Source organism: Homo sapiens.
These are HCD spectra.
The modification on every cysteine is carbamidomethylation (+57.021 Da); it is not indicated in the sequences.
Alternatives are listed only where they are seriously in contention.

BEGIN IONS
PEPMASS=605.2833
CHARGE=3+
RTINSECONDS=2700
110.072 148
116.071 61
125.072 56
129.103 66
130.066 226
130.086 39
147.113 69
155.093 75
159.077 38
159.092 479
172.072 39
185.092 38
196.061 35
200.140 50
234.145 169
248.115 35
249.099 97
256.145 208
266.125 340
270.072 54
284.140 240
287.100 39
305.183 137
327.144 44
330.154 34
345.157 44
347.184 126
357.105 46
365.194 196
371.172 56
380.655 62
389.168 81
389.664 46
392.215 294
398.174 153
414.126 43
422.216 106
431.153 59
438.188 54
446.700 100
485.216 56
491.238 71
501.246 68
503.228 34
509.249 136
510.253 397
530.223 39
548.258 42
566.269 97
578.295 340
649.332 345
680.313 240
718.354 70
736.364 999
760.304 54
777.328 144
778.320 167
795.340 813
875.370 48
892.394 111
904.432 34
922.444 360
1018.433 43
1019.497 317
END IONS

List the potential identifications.
1. HQVGSGNDPWSAWSASK (99%)

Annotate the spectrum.
110.072  immonium H
129.103  y1-H2O
130.086  y1-NH3
147.113  y1
159.077  int SA
159.092  immonium W
172.072  int GN
234.145  y2
248.115  b2-H2O
249.099  b2-NH3
256.145  int PW-CO
266.125  b2
284.140  int PW
287.100  int GND
305.183  y3
327.144  int WSA-H2O
345.157  int WSA
347.184  b3-H2O
365.194  b3
371.172  int PWS
389.168  b8-H2O++
389.664  b8-NH3++
392.215  y4
398.174  b8++
422.216  b4
438.188  b9-NH3++
446.700  b9++
491.238  b5-H2O
501.246  y9-H2O++
509.249  b5
510.253  y9++
548.258  b6-H2O
566.269  b6
578.295  y5
649.332  y6
680.313  b7
718.354  y7-H2O
736.364  y7
777.328  b8-H2O
778.320  b8-NH3
795.340  b8
875.370  b9-NH3
892.394  b9
904.432  y8-H2O
922.444  y8
1019.497  y9

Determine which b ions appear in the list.
b2, b3, b4, b5, b6, b7, b8 and b9.